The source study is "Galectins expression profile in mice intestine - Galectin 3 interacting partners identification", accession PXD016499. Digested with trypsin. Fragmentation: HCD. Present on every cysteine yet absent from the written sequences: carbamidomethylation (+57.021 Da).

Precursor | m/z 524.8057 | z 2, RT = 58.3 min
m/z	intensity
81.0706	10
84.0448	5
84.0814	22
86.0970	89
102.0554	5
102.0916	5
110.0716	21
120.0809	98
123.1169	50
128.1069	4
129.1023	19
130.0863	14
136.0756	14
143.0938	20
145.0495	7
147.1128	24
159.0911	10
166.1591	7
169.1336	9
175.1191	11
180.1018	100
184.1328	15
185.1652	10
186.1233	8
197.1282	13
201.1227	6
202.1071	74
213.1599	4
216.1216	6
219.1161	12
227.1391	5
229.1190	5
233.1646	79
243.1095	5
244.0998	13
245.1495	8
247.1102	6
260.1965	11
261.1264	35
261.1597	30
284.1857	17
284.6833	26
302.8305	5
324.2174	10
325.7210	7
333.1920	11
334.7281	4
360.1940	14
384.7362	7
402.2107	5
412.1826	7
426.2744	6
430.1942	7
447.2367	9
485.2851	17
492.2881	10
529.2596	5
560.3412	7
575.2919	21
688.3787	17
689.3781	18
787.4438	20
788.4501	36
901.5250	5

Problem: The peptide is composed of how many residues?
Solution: 9 residues.

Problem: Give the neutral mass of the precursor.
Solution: Result 1047.597 Da; calc: (m/z − 1.00728) × 2.

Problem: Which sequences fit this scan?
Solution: FLVENSVLK (prob. 0.99)

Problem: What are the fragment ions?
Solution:
84.04 imm(E-H2O)
84.08 imm(K-NH3)
86.10 imm(L/I)
102.06 imm(E)
120.08 imm(F)
129.10 y1-H2O+
130.09 y1-NH3+
147.11 y1+
233.16 a2+
260.20 y2+
261.16 b2+
430.19 internal VENS
560.34 y5+
689.38 y6+
788.45 y7+
901.53 y8+

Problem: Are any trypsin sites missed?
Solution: No missed sites.

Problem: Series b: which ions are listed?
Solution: b2.

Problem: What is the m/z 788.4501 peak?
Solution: m/z 788.4501: y7+, the last 7 residues (VENSVLK), charge 1+.

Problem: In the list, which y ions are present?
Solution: y1, y2, y5, y6, y7 and y8.